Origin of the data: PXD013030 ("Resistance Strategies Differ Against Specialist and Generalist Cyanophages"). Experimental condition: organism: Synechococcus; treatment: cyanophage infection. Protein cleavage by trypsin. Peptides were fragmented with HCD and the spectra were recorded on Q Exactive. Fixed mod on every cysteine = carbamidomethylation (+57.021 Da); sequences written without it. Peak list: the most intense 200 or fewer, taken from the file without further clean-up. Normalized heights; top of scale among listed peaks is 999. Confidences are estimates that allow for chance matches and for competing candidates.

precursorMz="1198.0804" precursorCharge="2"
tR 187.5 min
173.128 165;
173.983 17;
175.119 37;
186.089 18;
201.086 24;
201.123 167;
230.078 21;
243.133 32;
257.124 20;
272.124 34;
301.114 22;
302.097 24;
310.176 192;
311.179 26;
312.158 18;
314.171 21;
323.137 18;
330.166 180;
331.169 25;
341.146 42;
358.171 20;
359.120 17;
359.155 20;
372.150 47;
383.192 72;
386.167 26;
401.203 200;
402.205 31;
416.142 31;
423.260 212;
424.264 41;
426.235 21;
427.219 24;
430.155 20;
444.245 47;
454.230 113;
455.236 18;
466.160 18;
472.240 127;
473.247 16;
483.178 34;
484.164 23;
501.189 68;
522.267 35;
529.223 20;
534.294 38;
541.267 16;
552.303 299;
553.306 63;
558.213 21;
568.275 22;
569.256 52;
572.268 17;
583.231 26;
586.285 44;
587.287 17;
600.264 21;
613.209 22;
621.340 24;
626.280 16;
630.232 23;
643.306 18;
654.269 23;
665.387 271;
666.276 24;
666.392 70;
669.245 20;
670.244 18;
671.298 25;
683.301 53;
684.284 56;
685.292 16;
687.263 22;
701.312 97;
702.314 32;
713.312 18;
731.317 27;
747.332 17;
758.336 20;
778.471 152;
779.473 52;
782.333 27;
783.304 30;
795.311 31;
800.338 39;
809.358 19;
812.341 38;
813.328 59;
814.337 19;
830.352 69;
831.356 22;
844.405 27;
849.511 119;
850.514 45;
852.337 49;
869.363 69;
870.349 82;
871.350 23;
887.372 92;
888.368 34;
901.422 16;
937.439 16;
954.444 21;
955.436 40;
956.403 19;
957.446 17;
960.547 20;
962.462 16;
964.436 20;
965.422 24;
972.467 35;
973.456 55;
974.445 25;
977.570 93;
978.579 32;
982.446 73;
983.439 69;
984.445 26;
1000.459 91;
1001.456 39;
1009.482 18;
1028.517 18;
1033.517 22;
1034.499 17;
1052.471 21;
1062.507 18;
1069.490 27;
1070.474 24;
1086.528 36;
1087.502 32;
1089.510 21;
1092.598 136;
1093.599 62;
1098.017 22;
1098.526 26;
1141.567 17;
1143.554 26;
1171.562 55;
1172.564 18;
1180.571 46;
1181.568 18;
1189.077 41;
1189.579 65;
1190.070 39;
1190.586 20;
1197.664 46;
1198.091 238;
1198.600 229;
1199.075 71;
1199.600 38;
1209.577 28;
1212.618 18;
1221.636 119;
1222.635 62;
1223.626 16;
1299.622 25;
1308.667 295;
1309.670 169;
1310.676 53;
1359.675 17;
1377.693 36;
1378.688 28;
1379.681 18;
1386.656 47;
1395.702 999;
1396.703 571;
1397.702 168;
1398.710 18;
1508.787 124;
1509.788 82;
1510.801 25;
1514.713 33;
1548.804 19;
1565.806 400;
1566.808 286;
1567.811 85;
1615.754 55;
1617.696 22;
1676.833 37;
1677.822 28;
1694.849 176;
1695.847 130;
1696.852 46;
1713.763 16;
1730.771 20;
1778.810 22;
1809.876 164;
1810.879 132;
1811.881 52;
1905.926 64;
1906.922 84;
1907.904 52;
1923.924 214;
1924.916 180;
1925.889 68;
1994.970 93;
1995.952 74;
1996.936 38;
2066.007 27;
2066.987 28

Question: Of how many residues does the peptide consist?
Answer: Length: 22 residues.

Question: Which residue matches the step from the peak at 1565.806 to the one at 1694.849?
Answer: The two peaks differ by 129.043; this matches glutamate (E), residue mass 129.043.

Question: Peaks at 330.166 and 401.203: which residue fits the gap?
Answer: The residue mass of alanine (A) is 71.037, which matches the gap of 71.037.

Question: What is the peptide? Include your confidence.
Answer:
#1 SIEAANDEGISSEDQALLELYK: 0.99

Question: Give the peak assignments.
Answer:
- 173.128: a2
- 186.089: int AN
- 201.086: int EA
- 201.123: b2
- 230.078: int ND
- 243.133: int IE
- 257.124: int AAN
- 272.124: int EAA
- 301.114: int AND
- 302.097: int DEG
- 310.176: y2
- 311.179: y2 iso1
- 312.158: b3-H2O
- 314.171: int IEA
- 330.166: b3
- 331.169: b3 iso1
- 359.120: int NDE
- 372.150: int AAND
- 383.192: b4-H2O
- 386.167: int EAAN
- 401.203: b4
- 402.205: b4 iso1
- 416.142: int NDEG
- 423.260: y3
- 424.264: y3 iso1
- 430.155: int ANDE
- 444.245: a5
- 454.230: b5-H2O
- 455.236: b5-H2O iso1
- 472.240: b5
- 473.247: b5 iso1
- 534.294: y4-H2O
- 552.303: y4
- 553.306: y4 iso1
- 568.275: b6-H2O
- 569.256: b6-NH3
- 586.285: b6
- 587.287: b6 iso1
- 665.387: y5
- 666.392: y5 iso1
- 683.301: b7-H2O
- 684.284: b7-NH3
- 685.292: b7-NH3 iso1
- 701.312: b7
- 702.314: b7 iso1
- 778.471: y6
- 779.473: y6 iso1
- 812.341: b8-H2O
- 813.328: b8-NH3
- 814.337: b8-NH3 iso1
- 830.352: b8
- 831.356: b8 iso1
- 849.511: y7
- 850.514: y7 iso1
- 869.363: b9-H2O
- 870.349: b9-NH3
- 871.350: b9-NH3 iso1
- 887.372: b9
- 888.368: b9 iso1
- 960.547: y8-NH3
- 962.462: y17++
- 972.467: a10
- 977.570: y8
- 978.579: y8 iso1
- 982.446: b10-H2O
- 1000.459: b10
- 1001.456: b10 iso1
- 1070.474: b11-NH3
- 1089.510: y20-NH3++
- 1092.598: y9
- 1093.599: y9 iso1
- 1098.017: y20++
- 1098.526: y20++ iso1
- 1189.077: parent-H2O++
- 1189.579: parent-H2O++ iso1
- 1221.636: y10
- 1222.635: y10 iso1
- 1308.667: y11
- 1309.670: y11 iso1
- 1310.676: y11 iso2
- 1377.693: y12-H2O
- 1378.688: y12-H2O iso1
- 1379.681: y12-H2O iso2
- 1395.702: y12
- 1396.703: y12 iso1
- 1397.702: y12 iso2
- 1398.710: y12 iso3
- 1508.787: y13
- 1509.788: y13 iso1
- 1510.801: y13 iso2
- 1565.806: y14
- 1566.808: y14 iso1
- 1567.811: y14 iso2
- 1617.696: b16
- 1676.833: y15-H2O
- 1694.849: y15
- 1695.847: y15 iso1
- 1696.852: y15 iso2
- 1730.771: b17
- 1809.876: y16
- 1810.879: y16 iso1
- 1811.881: y16 iso2
- 1923.924: y17
- 1924.916: y17 iso1
- 1994.970: y18
- 2066.007: y19

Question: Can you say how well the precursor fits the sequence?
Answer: The deviation from the calculated m/z of 1198.0792 is +1.0 ppm.

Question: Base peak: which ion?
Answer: Identity of m/z 1395.702: y12 - the last 12 residues (SSEDQALLELYK), charge 1+.

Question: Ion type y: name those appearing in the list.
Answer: y2, y3, y4, y5, y6, y7, y8, y9, y10, y11, y12, y13, y14, y15, y16, y17, y18, y19 and y20.

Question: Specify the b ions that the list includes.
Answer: b2, b3, b4, b5, b6, b7, b8, b9, b10, b16 and b17.